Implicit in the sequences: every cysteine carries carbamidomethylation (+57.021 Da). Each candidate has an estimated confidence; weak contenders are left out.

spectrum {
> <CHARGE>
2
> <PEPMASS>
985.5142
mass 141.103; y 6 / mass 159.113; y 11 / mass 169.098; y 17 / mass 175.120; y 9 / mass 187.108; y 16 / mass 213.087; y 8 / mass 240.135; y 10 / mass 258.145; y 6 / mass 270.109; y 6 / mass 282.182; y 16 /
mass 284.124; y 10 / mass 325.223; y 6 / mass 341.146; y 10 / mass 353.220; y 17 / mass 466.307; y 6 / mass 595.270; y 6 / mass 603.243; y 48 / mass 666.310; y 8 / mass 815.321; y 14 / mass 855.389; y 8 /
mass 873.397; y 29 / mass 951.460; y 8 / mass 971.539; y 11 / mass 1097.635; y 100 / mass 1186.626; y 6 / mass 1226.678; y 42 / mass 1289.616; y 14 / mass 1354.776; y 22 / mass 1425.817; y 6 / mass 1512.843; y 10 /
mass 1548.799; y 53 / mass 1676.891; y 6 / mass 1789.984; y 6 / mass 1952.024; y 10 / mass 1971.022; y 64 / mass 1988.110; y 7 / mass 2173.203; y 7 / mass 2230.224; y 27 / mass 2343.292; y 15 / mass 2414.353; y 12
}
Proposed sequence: AAADESAKEPAGLLAELSAR
How sure: 90%
Mods: none | Elemental formula: C83H140N24O31 | Calculated monoisotopic mass: 1969.0116 Da | Matched intensity: 33% | Bond coverage: 6 of 19 | Protein match: Response regulator PleD (pleD1, A0ABY3Z258) | Position in protein: 148-167 | Protein's organism: Streptomyces rimosus | Observed mass: 1969.014 Da | Residues the ladder does not order: A1-E5, P10-A19
Fragment annotation:
y1: 175.120
b9-H2O: 855.389
b9: 873.397
y11: 1097.635
y12: 1226.678
y13: 1354.776
y14: 1425.817
y15: 1512.843

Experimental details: The sample was prepared from Streptomyces rimosus subsp. rimosus. Experimental condition: material: cells. Digestion was done with trypsin. Instrument of acquisition: Q Exactive HF. Fragments with a clear isotope pattern were recalculated as singly charged ions.